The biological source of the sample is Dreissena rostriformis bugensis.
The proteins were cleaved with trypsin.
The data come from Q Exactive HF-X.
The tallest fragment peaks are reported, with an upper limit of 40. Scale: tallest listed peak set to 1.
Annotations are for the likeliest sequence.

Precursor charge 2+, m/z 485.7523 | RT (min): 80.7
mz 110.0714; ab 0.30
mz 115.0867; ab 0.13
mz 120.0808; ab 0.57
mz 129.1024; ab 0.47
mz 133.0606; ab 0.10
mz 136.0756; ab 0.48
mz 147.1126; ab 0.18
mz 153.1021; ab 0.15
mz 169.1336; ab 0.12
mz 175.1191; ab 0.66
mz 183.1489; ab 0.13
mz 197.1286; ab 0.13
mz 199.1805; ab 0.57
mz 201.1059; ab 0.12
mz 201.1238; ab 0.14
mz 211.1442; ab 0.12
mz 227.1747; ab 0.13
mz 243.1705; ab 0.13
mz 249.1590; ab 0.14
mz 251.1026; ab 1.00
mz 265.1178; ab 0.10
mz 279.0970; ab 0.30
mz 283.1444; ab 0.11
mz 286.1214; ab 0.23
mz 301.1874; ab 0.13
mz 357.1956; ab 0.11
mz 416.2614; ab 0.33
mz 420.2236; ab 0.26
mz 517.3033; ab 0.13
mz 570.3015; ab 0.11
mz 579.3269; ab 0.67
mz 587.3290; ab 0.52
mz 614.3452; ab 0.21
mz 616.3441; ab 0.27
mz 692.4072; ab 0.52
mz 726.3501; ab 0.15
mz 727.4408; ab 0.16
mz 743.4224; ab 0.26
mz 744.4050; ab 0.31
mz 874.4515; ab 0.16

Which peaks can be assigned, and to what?
Imm-Y at 136.08 | y1 at 175.12 | a2 at 251.10 | b2 at 279.10 | y3 at 416.26 | y4 at 579.33 | y5 at 692.41

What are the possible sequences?
DYLYLQR
Estimated confidence: probable

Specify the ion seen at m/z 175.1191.
m/z 175.1191: y1, the last residue (R), charge 1+.